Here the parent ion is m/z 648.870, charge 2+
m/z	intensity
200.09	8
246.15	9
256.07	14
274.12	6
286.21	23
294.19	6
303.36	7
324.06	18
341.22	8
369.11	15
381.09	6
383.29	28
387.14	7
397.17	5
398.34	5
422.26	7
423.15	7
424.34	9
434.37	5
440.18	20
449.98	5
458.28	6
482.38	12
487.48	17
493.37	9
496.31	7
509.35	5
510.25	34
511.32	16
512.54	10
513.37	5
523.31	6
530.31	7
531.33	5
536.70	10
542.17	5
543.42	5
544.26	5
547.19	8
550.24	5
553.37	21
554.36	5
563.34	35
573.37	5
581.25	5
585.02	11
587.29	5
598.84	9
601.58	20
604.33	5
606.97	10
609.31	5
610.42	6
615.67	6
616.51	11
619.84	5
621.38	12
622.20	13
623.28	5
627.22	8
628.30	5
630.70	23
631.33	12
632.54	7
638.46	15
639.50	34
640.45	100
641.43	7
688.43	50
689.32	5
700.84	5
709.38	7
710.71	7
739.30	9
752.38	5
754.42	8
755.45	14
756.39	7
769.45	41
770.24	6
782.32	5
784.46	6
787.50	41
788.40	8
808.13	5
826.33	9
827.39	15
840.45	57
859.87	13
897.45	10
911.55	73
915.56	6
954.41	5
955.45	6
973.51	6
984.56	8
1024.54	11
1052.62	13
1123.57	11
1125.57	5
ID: (pyro)-QLVGEVSANIRK
Assignment confidence: secure, 99%
Mods: cyclisation to pyroglutamate on the N-terminus
Chemical formula: C56H97N17O18
Bond coverage: 5 of 11
From protein: Large ribosomal subunit protein uL6 (rplF, U1G9S0)
Location: 141-152
Organism: Cutibacterium granulosum
Precursor neutral mass: 1295.725 Da
Residues the ladder does not order: Q1-V3, G4-E5, S7-A8, N9-I10, R11-K12
Peak assignments:
ion	m/z
y6	688.43
y7	787.50
p-H2O^2+	639.50
b5	510.25
y2-NH3	286.21
b3	324.06
y9^2+	487.48
b5 isotope	511.32
b5-NH3	493.37
y7 isotope	788.40
y2	303.36
y4	530.31
y9-H2O	955.45
y9	973.51
y6 isotope	689.32
b6	609.31
y3-H2O	398.34

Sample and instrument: The analysed material came from Cutibacterium granulosum DSM 20700. Proteolysis was carried out with trypsin. MS2 spectra: CID, acquired on Orbitrap Fusion Lumos. Fragments were measured at unit resolution, so match them within 0.5 m/z.